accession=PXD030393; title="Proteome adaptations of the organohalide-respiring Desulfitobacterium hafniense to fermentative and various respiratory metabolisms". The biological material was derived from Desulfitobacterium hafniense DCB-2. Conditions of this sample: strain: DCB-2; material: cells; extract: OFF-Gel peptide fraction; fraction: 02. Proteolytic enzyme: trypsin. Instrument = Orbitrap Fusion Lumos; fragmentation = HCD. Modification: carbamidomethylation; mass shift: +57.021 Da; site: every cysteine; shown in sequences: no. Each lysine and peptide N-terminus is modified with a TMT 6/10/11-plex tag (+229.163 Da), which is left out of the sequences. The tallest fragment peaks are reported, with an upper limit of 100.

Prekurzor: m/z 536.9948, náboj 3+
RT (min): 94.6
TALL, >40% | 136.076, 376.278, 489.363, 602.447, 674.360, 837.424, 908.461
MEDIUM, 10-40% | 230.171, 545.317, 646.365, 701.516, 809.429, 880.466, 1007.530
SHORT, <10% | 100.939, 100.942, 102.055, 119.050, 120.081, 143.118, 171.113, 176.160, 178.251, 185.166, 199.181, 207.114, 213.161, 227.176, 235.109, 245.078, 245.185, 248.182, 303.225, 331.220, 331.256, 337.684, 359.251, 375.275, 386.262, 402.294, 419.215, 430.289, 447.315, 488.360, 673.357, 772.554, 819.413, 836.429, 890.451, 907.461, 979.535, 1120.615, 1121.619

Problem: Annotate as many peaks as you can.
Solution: Imm-E 102.055, Imm-Y 136.076, internal AV-CO 143.118, internal AV 171.113, internal VI-CO 185.166, internal II-CO 199.181, internal YA-CO 207.114, internal VI 213.161, internal II 227.176, intact tag 230.171, internal YA 235.109, internal DE 245.078, y2(2+) 245.185, a1 303.225, b1 331.220, y1-NH3 359.251, y1 376.278, a2 402.294, b2 430.289, y2 489.363, b3 545.317, y3 602.447, a4 646.365, b4 674.360, y4 701.516, y5 772.554, a5 809.429, b5-H2O 819.413, b5 837.424, a6 880.466, b6-H2O 890.451, b6 908.461, a7 979.535, b7 1007.530, b8 1120.615, b8 13C 1121.619

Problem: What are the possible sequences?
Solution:
* TVDEYAVIIK (0.99)

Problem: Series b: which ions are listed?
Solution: b1, b2, b3, b4, b5, b6, b7 and b8.

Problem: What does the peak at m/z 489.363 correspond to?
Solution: Identity of m/z 489.363: y2 - the last 2 residues (IK), charge 1+.